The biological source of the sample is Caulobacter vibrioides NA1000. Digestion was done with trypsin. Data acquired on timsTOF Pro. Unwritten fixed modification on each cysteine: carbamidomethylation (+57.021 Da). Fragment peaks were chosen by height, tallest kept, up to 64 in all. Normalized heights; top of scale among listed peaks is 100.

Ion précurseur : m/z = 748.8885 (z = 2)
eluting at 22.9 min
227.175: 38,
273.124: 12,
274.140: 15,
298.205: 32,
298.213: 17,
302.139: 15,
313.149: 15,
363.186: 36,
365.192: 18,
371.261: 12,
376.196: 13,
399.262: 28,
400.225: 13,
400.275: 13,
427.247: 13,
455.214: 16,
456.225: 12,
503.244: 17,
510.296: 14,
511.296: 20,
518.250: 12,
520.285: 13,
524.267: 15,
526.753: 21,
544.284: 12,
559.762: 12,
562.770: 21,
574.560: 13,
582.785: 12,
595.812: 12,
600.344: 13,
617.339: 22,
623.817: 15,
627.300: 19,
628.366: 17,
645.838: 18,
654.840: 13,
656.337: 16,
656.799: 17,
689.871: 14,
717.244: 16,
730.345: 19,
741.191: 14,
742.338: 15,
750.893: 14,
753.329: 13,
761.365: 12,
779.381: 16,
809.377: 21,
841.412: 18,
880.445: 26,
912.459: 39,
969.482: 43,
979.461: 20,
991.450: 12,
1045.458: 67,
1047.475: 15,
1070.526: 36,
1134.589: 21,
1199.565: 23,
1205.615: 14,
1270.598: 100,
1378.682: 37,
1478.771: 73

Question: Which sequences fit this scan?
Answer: IIAETGAGQHGVATAT
Estimated confidence: high, 99%

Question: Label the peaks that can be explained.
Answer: 1270.598 is y14 | 969.482 is y11 | 912.459 is y10 | 227.175 is b2 | 1070.526 is y12 | 363.186 is y4 | 399.262 is a4 | 1199.565 is y13 | 1134.589 is b12 | 526.753 is y12-H2O++ | 627.300 is y14-NH3++ | 841.412 is y9 | 365.192 is HGVA internal | 298.213 is b3 | 656.337 is y7 | 274.140 is y3-H2O | 510.296 is b5-H2O | 1205.615 is b13 | 427.247 is b4

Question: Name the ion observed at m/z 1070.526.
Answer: The ion at m/z 1070.526 is y12, corresponding to the last 12 residues (TGAGQHGVATAT), charge 1+.